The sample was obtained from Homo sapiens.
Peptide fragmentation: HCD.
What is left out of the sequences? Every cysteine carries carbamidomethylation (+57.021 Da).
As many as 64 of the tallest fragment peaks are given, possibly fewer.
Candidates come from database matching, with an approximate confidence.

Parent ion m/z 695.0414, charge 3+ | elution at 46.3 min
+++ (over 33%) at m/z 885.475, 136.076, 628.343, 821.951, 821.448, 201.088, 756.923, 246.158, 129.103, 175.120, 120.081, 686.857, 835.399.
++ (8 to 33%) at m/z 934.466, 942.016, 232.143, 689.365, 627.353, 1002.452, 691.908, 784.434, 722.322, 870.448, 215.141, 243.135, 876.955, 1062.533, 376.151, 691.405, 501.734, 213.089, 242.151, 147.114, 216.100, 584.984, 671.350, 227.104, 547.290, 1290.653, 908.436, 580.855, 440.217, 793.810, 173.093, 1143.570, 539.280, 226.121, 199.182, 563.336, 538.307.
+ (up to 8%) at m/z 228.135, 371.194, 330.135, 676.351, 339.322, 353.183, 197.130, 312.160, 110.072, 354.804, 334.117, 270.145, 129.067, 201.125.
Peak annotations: [(175.120, "y1"), (246.158, "y2"), (784.434, "y7"), (627.353, "y11++"), (691.405, "y12++"), (756.923, "y13++"), (821.448, "y14++"), (885.475, "y15++"), (942.016, "y16++"), (628.343, "y16+++"), (201.088, "b2"), (1143.570, "b10"), (876.955, "y15-NH3++"), (173.093, "a2"), (689.365, "p-NH3+++"), (353.183, "int EIQ-H2O"), (371.194, "int EIQ"), (691.908, "y12++ 13C"), (821.951, "y14++ 13C")]
Ranked matches: {"AEIQEMKEALRPLQAEAR": "high, 99%"}
Mods: none; Chemical formula: C88H151N27O29S; Calculated mass: 2082.0892 Da; Mass error: +6.3 ppm; Explained intensity: 49%; Bonds covered: 10 of 17; From protein: Syncoilin (SYNC, Q9H7C4); Location: 366-383; Protein's organism: Homo sapiens; Measured neutral mass: 2082.102 Da; Residues the ladder does not order: A1-E2, E8-L10, P12-E16